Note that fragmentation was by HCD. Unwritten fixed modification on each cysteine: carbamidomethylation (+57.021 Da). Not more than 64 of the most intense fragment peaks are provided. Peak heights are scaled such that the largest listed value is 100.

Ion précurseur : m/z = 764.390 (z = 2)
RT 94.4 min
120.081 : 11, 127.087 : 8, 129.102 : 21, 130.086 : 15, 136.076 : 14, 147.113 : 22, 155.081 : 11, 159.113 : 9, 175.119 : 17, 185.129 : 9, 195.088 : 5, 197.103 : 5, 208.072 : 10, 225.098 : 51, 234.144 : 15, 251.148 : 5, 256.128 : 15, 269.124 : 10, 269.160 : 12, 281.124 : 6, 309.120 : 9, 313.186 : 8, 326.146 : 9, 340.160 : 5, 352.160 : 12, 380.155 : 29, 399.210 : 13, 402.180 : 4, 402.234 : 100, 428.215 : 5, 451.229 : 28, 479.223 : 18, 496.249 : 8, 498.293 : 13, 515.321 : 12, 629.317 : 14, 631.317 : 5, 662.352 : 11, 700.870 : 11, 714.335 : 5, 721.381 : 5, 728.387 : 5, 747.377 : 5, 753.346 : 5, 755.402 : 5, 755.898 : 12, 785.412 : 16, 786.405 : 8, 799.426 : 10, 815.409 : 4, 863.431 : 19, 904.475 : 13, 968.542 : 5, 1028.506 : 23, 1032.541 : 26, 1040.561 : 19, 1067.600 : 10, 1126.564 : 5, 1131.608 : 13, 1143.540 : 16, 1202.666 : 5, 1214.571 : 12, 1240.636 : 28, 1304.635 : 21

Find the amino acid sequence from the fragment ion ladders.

Since the precursor at m/z 764.390 has charge 2+, its neutral mass is 1526.765 Da.

y ions, from the C-terminus, starting at water plus a proton (19.018):
y1 147.113: +128.095 = K
y2 234.144: +87.031 = S
y4 402.234: +168.090 = a gap (could be A + P, in either order)
y5 515.321: +113.087 = L/I
y6 662.352: +147.031 = M(+15.99)
y8 904.475: +242.123 = a gap (could be E + L/I, or K + N, in either order)
y9 1032.541: +128.066 = Q
y10 1131.608: +99.067 = V
Remaining mass between the last y ion and MH+: 396.16 = a stretch of undetermined residues

b series, reading in from the N-terminus, initial value a proton (1.007):
b2 155.081: +154.074 = a gap (could be G + P, in either order)
b4 326.146: +171.065 = a gap (could be G + N, in either order)
b6 496.249: +170.103 = a gap (could be A + V, or G + L/I, in either order)
b8 753.346: +257.097 = a gap (could be A + W, or C(+57.02) + P, or E + Q, in either order)
b ion 1126.564: +373.218 = a stretch of undetermined residues

Joining the ladders at b 326.146 and y 1131.608: 71.03 = A
Joining the ladders at b 753.346 and y 904.475: 129.04 = E
Joining the ladders at b 753.346 and y 662.352: 113.08 = L/I

Combined: (154.074 Da)(171.065 Da)AVQELM(ox)L(168.090 Da)SK. These steps give only the mass of each gap. I and L are not distinguished.

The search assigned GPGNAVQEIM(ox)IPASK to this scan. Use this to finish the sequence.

154.074 Da is GP, whose residues add up to 154.074.
171.065 Da is GN, whose residues add up to 171.064.
168.090 Da is PA, whose residues add up to 168.090.
The peptide's calculated mass is 1526.776 Da.

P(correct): 99%
Fragment matches:
127.087 → a2
129.102 → y1-H2O
130.086 → y1-NH3
147.113 → y1
155.081 → b2
234.144 → y2
256.128 → PAS internal
269.124 → PGN internal
309.120 → b4-NH3
326.146 → b4
340.160 → PGNA internal
380.155 → b5-NH3
402.234 → y4
428.215 → AVQE internal
479.223 → b6-NH3
496.249 → b6
498.293 → y5-NH3
515.321 → y5
662.352 → y6
753.346 → b8
904.475 → y8
968.542 → y9-CH4SO
1032.541 → y9
1126.564 → b11
1131.608 → y10